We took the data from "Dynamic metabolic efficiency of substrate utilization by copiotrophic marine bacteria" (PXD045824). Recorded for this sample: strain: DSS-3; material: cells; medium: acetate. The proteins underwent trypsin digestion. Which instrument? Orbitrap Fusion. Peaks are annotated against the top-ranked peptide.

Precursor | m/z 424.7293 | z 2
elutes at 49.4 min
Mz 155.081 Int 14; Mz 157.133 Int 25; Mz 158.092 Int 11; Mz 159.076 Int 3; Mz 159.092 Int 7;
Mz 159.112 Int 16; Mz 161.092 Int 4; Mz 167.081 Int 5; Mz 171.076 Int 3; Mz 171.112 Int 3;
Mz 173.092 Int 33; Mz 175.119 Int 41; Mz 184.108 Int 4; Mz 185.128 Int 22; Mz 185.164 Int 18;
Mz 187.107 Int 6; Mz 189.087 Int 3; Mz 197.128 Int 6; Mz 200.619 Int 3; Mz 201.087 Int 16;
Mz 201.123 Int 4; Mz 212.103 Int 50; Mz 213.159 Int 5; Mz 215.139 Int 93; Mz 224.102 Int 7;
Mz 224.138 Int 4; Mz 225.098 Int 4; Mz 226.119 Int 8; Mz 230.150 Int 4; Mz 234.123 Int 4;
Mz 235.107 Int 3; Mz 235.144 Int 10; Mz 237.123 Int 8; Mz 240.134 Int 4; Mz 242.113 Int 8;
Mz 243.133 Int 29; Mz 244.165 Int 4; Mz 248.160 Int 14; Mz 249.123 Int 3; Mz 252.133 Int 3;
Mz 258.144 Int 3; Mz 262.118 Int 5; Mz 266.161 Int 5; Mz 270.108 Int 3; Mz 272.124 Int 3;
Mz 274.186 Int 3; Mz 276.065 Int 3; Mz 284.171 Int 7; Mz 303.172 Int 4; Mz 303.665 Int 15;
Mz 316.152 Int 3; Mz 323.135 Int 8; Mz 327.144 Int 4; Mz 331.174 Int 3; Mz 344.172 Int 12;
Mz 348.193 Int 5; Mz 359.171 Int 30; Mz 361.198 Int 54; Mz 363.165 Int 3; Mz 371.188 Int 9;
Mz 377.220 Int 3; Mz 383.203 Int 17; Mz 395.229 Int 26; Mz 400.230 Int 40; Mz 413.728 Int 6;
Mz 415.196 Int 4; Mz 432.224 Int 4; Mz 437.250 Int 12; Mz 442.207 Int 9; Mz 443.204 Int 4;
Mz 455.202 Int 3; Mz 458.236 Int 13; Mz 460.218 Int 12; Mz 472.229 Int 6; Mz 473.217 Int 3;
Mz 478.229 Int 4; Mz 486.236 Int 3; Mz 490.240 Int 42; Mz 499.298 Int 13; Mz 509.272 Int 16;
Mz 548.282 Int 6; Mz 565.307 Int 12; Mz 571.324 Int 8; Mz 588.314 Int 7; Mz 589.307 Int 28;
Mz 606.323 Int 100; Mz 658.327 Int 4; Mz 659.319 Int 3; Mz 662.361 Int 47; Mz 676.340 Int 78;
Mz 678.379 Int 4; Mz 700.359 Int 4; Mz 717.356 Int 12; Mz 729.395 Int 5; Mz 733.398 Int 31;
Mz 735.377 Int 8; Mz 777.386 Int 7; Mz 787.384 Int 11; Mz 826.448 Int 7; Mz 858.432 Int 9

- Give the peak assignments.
  y2 +TK at 248.160, y3 +F at 395.229, y4 +N at 509.272, y5 +P at 606.323, y5^2 at 303.665, b2 +IE at 243.133, y2-H2O at 230.150, y3-H2O at 377.220, y5-H2O at 588.314, y6-H2O at 717.356, a2 at 215.139, int PNF at 359.171, int NFT at 363.165, int PNFT at 460.218

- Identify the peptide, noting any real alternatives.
  IEPNFTK
Posterior probability: 99%
Looks chimeric with: ATSVEWR, charge 2, m/z 424.72; its peaks: b2 at 173.092, y1 at 175.119, y2 at 361.198, y3 at 490.240, y4 at 589.307, y5 at 676.340, y6 at 777.386